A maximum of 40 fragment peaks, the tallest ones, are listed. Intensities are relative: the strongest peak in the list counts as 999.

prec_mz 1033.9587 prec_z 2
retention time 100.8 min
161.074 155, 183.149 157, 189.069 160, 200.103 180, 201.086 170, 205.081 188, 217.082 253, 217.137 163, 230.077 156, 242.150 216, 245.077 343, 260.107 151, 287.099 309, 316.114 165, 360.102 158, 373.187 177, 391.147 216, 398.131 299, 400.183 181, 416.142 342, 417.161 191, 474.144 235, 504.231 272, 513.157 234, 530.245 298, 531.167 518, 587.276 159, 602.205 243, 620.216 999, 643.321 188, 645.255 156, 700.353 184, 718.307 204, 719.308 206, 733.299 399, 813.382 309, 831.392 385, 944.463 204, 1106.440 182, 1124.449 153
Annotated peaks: 161.074 a2, 189.069 b2, 205.081 y2, 230.077 internal GGD, 287.099 internal GGGD, 316.114 y3-H2O, 360.102 internal DED, 391.147 internal QMM, 417.161 internal DTEA, 504.231 internal IQMM, 602.205 y7-H2O, 620.216 y7, 718.307 b7, 733.299 y8, 813.382 b8-H2O, 831.392 b8
Plausible peptides: {"GMIDTEALIQMMIGGGDEDA": 0.90}
Precursor error: +1.1 ppm; Explained intensity: 46%; Source protein: Myosin regulatory light chain 2 (LOC103515034, A0A3Q0J580); Organism: Diaphorina citri; Order taken from the database: G1-M2, I3-A7, I9-M12, G14-E18, D19-A20

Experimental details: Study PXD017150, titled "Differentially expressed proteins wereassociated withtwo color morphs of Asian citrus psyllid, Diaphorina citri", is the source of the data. Organism of origin: Diaphorina citri. The peptides result from digestion with trypsin. Instrument | Q Exactive.